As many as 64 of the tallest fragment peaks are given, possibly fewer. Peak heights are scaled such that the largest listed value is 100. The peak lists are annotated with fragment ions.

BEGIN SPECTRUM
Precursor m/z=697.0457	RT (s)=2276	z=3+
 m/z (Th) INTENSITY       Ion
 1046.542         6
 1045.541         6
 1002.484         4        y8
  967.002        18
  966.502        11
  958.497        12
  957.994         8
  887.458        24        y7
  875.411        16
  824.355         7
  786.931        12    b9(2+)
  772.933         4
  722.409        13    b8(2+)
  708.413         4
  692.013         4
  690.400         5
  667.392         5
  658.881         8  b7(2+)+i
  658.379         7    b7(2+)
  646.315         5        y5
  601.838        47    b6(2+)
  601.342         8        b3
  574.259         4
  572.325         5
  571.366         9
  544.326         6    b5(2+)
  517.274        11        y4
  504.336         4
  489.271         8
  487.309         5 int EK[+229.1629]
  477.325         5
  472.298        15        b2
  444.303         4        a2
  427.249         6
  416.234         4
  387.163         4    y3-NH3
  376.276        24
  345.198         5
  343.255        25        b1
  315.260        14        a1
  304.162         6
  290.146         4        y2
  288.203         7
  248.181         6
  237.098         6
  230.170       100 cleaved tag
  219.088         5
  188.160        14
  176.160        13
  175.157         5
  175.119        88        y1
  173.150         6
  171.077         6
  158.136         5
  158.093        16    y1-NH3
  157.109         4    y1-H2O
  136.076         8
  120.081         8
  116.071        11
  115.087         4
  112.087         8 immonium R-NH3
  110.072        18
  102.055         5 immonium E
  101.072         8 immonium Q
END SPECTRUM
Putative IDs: {"[+229.1629]-LQ[+0.9840]EK[+229.1629]EDLQELNDR": "firm, 99%"}
Modified residues: a TMT 6/10/11-plex tag on the N-terminus, deamidation on Q2 and a TMT 6/10/11-plex tag on K4 | Formula: C83[13C]8H151N21[15N]2O32 | Precursor mass error: +2.3 ppm | Share of listed intensity explained: 59% | Bond coverage: 10 of 12 | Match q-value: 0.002 | Residues whose order the peaks leave open: K4-E5, L10-N11

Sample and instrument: Sample species: Mus musculus. Sample details: strain: C57BL/6 background; material: tibialis anterior muscle; health: mixed: healthy and Duchenne muscular dystrophy models; time: 80 weeks of age; multiplexed genotypes: wild type, mdx, mdx52 (3 mice each); fraction: IEF fraction 24. Protease used: trypsin. Acquisition details: instrument Q Exactive, fragmentation HCD.